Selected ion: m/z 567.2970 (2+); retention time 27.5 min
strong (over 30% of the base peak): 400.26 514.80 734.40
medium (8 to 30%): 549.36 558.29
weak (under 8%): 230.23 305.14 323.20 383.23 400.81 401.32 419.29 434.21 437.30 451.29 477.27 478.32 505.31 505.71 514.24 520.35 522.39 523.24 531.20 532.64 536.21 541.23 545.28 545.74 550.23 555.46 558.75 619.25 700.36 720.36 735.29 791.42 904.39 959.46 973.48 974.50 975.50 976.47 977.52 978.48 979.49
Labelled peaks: y4 = 400.26; b1 = 434.21; b4 = 734.40; b5 = 791.42; b7 = 959.46; a2 = 477.27; precursor-H2O 2+ = 558.29; b4 13C = 735.29
Best hit: (+304.21)-EANDGPAR
ID confidence: very strong
Modified residues: a TMTpro tag on the N-terminus; Chemical formula: C40[13C]7H77N13[15N]2O17; Monoisotopic mass: 1132.5797 Da; Error: -0.3 ppm; Intensity explained: 37%; Organism: Streptomyces formicae; Neutral mass: 1132.579 Da; Order taken from the database: A2-D4, P6-A7

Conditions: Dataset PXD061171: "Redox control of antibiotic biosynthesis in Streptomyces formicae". Sample source (organism): Streptomyces formicae. Experimental condition: material: whole-cell biomass; medium: SFM agar; time: 5 days growth. Proteins were subjected to digestion with trypsin. Acquired on Orbitrap Eclipse with CID. The fragment scans are low resolution (about ±0.5 m/z).